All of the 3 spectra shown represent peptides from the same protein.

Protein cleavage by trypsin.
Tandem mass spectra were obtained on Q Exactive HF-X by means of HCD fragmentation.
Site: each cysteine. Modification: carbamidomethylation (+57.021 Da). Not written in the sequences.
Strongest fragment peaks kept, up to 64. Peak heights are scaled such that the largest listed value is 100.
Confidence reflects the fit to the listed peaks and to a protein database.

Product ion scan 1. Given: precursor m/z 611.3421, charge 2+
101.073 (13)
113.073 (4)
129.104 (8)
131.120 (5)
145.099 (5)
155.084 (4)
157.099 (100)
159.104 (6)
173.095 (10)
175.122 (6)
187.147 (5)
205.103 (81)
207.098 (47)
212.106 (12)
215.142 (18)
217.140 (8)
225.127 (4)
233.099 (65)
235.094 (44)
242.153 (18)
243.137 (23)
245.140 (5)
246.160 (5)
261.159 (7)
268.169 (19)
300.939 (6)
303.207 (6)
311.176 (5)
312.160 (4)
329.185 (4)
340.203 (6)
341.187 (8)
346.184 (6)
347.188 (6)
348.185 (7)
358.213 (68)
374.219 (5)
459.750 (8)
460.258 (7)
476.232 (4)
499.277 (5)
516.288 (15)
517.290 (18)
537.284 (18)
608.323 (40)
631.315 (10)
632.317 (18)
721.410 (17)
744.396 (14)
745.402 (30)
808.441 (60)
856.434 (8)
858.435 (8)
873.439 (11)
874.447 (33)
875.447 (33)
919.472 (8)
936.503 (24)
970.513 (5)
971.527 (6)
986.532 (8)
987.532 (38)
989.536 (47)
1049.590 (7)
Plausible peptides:
* ATLQSIAYQAR (very strong)
Peaks accounted for:
101.073 (13) imm Q
113.073 (4) none
129.104 (8) none
131.120 (5) none
145.099 (5) a2
155.084 (4) b2-H2O
157.099 (100) none
159.104 (6) none
173.095 (10) b2
175.122 (6) y1
187.147 (5) none
205.103 (81) none
207.098 (47) none
212.106 (12) none
215.142 (18) none
217.140 (8) none
225.127 (4) none
233.099 (65) none
235.094 (44) none
242.153 (18) none
243.137 (23) none
245.140 (5) none
246.160 (5) y2
261.159 (7) none
268.169 (19) b3-H2O
300.939 (6) none
303.207 (6) none
311.176 (5) int. LQS-H2O
312.160 (4) none
329.185 (4) int. LQS
340.203 (6) none
341.187 (8) none
346.184 (6) none
347.188 (6) none
348.185 (7) none
358.213 (68) none
374.219 (5) y3
459.750 (8) y8-H2O^2
460.258 (7) none
476.232 (4) none
499.277 (5) none
516.288 (15) y9-H2O^2
517.290 (18) none
537.284 (18) y4
608.323 (40) y5
631.315 (10) none
632.317 (18) none
721.410 (17) y6
744.396 (14) none
745.402 (30) none
808.441 (60) y7
856.434 (8) none
858.435 (8) none
873.439 (11) none
874.447 (33) none
875.447 (33) none
919.472 (8) y8-NH3
936.503 (24) y8
970.513 (5) none
971.527 (6) none
986.532 (8) none
987.532 (38) none
989.536 (47) none
1049.590 (7) y9
Probable second peptide in the scan: TMIELDGTPNK (2+), giving b2 233.099, y2 261.159, b3 346.184, y3 358.213, y6 631.315, y7 744.396, y8 873.439, y9 986.532

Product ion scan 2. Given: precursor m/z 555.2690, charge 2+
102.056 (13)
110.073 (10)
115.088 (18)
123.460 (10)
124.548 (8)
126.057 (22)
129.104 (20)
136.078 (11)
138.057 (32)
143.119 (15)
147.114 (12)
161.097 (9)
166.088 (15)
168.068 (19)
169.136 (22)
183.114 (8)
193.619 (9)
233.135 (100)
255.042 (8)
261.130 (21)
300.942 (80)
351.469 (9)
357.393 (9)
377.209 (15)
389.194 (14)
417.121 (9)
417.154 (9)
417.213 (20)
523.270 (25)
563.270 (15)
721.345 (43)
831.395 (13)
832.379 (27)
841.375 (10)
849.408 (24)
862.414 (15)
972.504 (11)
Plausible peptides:
* M[+15.9949]IQSAADTEK (very strong)
Peaks accounted for:
102.056 (13) imm E
110.073 (10) none
115.088 (18) none
123.460 (10) none
124.548 (8) none
126.057 (22) none
129.104 (20) y1-H2O
136.078 (11) none
138.057 (32) none
143.119 (15) none
147.114 (12) y1
161.097 (9) none
166.088 (15) none
168.068 (19) none
169.136 (22) none
183.114 (8) none
193.619 (9) none
233.135 (100) a2
255.042 (8) none
261.130 (21) b2
300.942 (80) none
351.469 (9) none
357.393 (9) none
377.209 (15) y3
389.194 (14) b3
417.121 (9) none
417.154 (9) none
417.213 (20) none
523.270 (25) p-CH4SO^2
563.270 (15) y5
721.345 (43) y7
831.395 (13) y8-H2O
832.379 (27) y8-NH3
841.375 (10) none
849.408 (24) y8
862.414 (15) none
972.504 (11) none

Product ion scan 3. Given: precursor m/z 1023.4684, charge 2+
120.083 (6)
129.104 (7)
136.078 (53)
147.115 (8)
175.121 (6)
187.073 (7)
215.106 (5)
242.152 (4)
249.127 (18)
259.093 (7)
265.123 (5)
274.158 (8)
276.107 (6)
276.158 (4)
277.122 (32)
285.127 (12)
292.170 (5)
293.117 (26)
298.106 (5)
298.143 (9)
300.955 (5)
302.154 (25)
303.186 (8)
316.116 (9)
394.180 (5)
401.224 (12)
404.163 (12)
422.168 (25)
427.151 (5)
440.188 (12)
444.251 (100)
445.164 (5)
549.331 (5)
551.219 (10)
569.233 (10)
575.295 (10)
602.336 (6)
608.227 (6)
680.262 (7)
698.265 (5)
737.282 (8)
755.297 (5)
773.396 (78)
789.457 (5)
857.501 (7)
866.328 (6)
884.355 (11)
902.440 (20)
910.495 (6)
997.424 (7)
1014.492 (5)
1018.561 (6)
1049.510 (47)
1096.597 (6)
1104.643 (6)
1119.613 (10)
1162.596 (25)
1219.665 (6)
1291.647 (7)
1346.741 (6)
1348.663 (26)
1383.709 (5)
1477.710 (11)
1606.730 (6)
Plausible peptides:
* EFYEEGEIFEPTMPAEK (very strong)
Peaks accounted for:
120.083 (6) imm F
129.104 (7) y1-H2O
136.078 (53) imm Y
147.115 (8) y1
175.121 (6) none
187.073 (7) int. EG
215.106 (5) none
242.152 (4) none
249.127 (18) a2
259.093 (7) none
265.123 (5) int. YE-CO
274.158 (8) none
276.107 (6) none
276.158 (4) y2
277.122 (32) b2
285.127 (12) none
292.170 (5) none
293.117 (26) int. YE
298.106 (5) int. EEG-H2O
298.143 (9) int. PAE
300.955 (5) none
302.154 (25) none
303.186 (8) none
316.116 (9) int. EEG
394.180 (5) none
401.224 (12) none
404.163 (12) none
422.168 (25) none
427.151 (5) none
440.188 (12) b3
444.251 (100) y4
445.164 (5) int. EEGE
549.331 (5) none
551.219 (10) b4-H2O
569.233 (10) b4
575.295 (10) y5
602.336 (6) none
608.227 (6) none
680.262 (7) b5-H2O
698.265 (5) none
737.282 (8) b6-H2O
755.297 (5) b6
773.396 (78) y7
789.457 (5) none
857.501 (7) none
866.328 (6) b7-H2O
884.355 (11) none
902.440 (20) y8
910.495 (6) none
997.424 (7) b8
1014.492 (5) none
1018.561 (6) none
1049.510 (47) y9
1096.597 (6) none
1104.643 (6) none
1119.613 (10) none
1162.596 (25) y10
1219.665 (6) none
1291.647 (7) y11
1346.741 (6) none
1348.663 (26) y12
1383.709 (5) none
1477.710 (11) y13
1606.730 (6) none
Probable second peptide in the scan: DVVGETVNLTTQGGTNLSLK (2+), giving b2 215.106, y8 789.457, y10 1018.561, y11 1119.613, y13 1346.741

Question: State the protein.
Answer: Glycerol kinase (glpK, A0AAW9JWY8, Carnobacterium maltaromaticum).

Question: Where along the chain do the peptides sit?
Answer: MIQSAADTEK (323-332), ATLQSIAYQAR (380-390), EFYEEGEIFEPTMPAEK (463-479).

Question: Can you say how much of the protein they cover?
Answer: Residue count: 38 covered of 502 total (8%).